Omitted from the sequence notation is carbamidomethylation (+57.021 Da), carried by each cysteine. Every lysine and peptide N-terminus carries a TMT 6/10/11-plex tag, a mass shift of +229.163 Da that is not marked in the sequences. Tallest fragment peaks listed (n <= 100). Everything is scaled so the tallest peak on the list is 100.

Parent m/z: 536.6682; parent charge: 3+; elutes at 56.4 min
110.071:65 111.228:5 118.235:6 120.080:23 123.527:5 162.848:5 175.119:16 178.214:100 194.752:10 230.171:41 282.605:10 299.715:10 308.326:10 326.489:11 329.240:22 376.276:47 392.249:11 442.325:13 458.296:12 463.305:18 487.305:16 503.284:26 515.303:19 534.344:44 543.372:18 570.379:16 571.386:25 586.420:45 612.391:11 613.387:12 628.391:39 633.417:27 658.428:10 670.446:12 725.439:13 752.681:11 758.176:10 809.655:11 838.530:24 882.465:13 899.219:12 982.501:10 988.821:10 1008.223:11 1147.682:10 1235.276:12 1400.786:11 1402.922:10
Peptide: DGLLPLHVASK (0.99)
Theoretical neutral mass: 1606.9812 Da
Intensity explained: 38%
Cleavages seen: 8 of 10
From protein: Ankyrin repeat and SOCS box protein 2 (Asb2, Q8K0L0)
Position in protein: 336-346
Organism: Mus musculus
Neutral mass: 1606.983 Da
Order not shown by the fragments: D1-L3
Labelled peaks: H immonium 110.071; whole tag 230.171; y(1) 376.276; y(2) 463.305; a(3) 487.305; b(3) 515.303; y(3) 534.344; b(4) 628.391; y(4) 633.417; b(5) 725.439; b(6) 838.530

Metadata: The sample was prepared from Mus musculus. Experimental condition: run type: fraction series; material: tibialis anterior muscle. Digestion enzyme: trypsin. MS2 spectra: HCD, acquired on LTQ Orbitrap Elite.